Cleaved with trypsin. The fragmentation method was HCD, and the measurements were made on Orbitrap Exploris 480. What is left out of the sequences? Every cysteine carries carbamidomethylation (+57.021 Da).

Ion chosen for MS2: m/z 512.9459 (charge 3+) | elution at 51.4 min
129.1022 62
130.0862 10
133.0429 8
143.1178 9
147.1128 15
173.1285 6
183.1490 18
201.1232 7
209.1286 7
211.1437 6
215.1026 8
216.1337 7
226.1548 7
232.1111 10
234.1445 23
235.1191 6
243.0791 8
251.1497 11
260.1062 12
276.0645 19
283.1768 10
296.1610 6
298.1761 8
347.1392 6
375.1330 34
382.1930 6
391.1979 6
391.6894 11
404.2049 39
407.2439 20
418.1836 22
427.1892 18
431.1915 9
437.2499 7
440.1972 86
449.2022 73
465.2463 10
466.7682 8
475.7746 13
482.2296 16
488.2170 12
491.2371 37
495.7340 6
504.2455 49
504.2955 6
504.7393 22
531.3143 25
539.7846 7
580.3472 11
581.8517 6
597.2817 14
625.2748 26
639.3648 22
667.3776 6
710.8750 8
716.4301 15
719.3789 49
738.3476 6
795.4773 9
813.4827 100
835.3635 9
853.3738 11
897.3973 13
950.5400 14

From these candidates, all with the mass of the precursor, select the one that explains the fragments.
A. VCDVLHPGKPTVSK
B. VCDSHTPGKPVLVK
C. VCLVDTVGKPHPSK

A, namely VCDVLHPGKPTVSK.

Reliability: 99%
Assigned peaks: 129.1022 (y1-H2O), 130.0862 (y1-NH3), 133.0429 (imm(C(cam))), 147.1128 (y1), 216.1337 (y2-H2O), 232.1111 (a2), 234.1445 (y2), 260.1062 (b2), 283.1768 (int. PGK), 298.1761 (int. PTV), 347.1392 (a3), 375.1330 (b3), 407.2439 (y8²⁺), 465.2463 (int. DVLH), 466.7682 (y9-H2O²⁺), 475.7746 (y9²⁺), 488.2170 (int. CDVL), 531.3143 (y5), 580.3472 (int. PGKPTV), 581.8517 (y11²⁺), 639.3648 (y12²⁺), 716.4301 (y7), 719.3789 (y13²⁺), 795.4773 (y8-H2O), 813.4827 (y8), 950.5400 (y9)